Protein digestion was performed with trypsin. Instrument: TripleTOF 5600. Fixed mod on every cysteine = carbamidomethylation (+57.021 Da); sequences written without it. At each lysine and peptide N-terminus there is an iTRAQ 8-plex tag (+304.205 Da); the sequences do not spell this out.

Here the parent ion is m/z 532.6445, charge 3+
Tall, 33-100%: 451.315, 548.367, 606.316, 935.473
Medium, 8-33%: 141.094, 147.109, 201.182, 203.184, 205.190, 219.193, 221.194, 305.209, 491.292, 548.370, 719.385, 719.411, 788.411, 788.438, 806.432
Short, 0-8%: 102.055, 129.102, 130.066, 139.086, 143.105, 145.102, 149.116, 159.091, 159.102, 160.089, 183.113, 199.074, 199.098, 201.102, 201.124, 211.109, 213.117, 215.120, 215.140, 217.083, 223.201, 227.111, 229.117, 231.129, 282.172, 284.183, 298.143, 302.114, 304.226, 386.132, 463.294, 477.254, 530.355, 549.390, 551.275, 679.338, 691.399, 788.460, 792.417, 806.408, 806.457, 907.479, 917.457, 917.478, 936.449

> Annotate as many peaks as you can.
102.055 (E immonium); 159.091 (W immonium); 183.113 (int LS-18); 201.124 (int LS); 217.083 (int SE); 229.117 (int DL); 305.209 (cleaved tag); 451.315 (y1); 463.294 (a1); 491.292 (b1); 530.355 (y2-18); 548.370 (y2); 606.316 (b2); 691.399 (a3); 806.432 (b4); 907.479 (a5); 917.457 (b5-18); 935.473 (b5)

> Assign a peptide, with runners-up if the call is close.
WDLSELPK
Chance of being right: 99%

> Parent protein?
Probable ATP-dependent RNA helicase DDX17 (Ddx17, Q501J6), residues 43 to 50.

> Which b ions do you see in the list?
b1, b2, b4 and b5.

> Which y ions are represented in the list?
y1 and y2.